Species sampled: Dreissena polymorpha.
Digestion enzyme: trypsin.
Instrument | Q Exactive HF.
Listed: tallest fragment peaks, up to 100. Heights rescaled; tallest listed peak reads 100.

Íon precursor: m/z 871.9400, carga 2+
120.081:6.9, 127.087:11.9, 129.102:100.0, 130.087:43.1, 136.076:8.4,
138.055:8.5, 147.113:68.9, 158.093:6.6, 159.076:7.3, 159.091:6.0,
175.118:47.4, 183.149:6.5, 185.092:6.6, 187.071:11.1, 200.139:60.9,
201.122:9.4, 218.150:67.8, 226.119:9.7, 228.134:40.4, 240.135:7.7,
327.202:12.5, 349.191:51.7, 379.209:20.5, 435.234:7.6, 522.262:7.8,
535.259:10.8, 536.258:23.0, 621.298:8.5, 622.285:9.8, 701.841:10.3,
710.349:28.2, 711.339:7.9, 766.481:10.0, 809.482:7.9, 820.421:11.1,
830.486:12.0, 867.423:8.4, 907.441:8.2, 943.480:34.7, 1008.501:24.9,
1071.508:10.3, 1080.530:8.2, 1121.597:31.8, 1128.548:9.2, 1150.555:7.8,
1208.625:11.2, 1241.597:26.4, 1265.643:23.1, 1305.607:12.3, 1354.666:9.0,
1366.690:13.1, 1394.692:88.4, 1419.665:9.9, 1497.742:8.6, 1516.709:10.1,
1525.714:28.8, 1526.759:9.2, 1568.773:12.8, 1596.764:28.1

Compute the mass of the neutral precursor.
1741.865 Da, i.e. (m/z − 1.00728) × 2.

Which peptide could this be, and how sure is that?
{"[Gln->pyro-Glu]-QLVPQRDSTLSGEMAK": "99%"}

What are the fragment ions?
mz,ion
129.102,y1-H2O
1394.692,b13
147.113,y1
218.150,y2
200.139,y2-H2O
349.191,y3
130.087,y1-NH3
1121.597,b10
1525.714,b14
710.349,y13(2+)
1596.764,b15
1008.501,b9
1265.643,b12
1366.690,a13
1568.773,a15
1305.607,y12-NH3
1208.625,b11
187.071,internal GE
820.421,b7
535.259,y5
701.841,y13-NH3(2+)
1419.665,y13
622.285,y6
226.119,internal PQ
201.122,y2-NH3
1497.742,a14
159.076,internal GE-CO